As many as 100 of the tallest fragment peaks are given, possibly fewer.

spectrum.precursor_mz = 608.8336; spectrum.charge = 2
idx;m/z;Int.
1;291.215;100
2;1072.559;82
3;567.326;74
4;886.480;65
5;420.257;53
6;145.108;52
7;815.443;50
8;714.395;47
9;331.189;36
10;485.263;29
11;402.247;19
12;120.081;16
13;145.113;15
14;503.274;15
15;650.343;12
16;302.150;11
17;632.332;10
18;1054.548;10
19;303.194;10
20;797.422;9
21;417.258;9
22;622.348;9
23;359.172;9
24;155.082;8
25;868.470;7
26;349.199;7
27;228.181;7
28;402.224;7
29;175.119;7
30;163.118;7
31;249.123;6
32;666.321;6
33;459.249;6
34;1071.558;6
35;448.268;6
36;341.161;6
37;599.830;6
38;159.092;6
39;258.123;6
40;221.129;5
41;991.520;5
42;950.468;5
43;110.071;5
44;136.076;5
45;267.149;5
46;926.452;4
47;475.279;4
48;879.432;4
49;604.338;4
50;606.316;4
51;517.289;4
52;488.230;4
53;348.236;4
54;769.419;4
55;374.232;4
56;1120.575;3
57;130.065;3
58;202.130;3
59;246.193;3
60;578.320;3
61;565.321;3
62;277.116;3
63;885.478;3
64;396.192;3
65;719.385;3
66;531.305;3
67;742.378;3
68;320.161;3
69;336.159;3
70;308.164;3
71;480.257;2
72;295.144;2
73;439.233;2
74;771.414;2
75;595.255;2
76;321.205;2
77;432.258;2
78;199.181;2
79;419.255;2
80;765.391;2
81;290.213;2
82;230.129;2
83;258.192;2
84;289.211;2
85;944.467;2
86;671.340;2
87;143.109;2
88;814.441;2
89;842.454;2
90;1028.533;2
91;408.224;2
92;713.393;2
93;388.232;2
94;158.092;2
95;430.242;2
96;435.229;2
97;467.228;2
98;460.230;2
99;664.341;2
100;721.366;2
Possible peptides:
1. (itraq4)-WATFFEK(itraq4) (high, 99%)
Modified residues: an iTRAQ 4-plex tag on the N-terminus and an iTRAQ 4-plex tag on K7; Elemental formula: C55[13C]6H85N11[15N]2O13; Monoisotopic mass: 1215.6532 Da; Error: -0.4 ppm; Cleavages seen: 6 of 6; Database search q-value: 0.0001; Source protein: Aldo-keto reductase family 1 member B7 (Akr1b7, P21300); Position in protein: 80-86; Protein's organism: Mus musculus; Peptide ends: one end was not made by the enzyme; Residues whose order the peaks leave open: none
Fragment annotation:
- y1, 291.215
- y2, 420.257
- y3, 567.326
- y4, 714.395
- y5, 815.443
- y5(2+), 408.224
- y6, 886.480
- b1, 331.189
- b2, 402.224
- b3, 503.274
- b4, 650.343
- b6, 926.452
- y2-H2O, 402.247
- y6-H2O, 868.470
- y6-NH3(2+), 435.229
- b3-H2O, 485.263
- b4-H2O, 632.332
- a1, 303.194
- a2, 374.232
- a3, 475.279
- a4, 622.348
- precursor-H2O(2+), 599.830
- internal-TF-CO, 221.129
- internal-TF, 249.123
- internal-FF-CO, 267.149
- internal-FE, 277.116
- internal-FF, 295.144
- internal-ATF-H2O, 302.150
- internal-ATF, 320.161
- internal-TFF, 396.192
- internal-ATFF, 467.228
- Imm-F, 120.081
- Imm-W, 159.092
- cleaved tag, 145.108

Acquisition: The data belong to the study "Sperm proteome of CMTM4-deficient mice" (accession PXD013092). The sample derives from Mus musculus. Conditions of this sample: material: sperm; itraq mix: Cmtm4 knockout and wild type. The peptides result from digestion with trypsin. Measured on Q Exactive.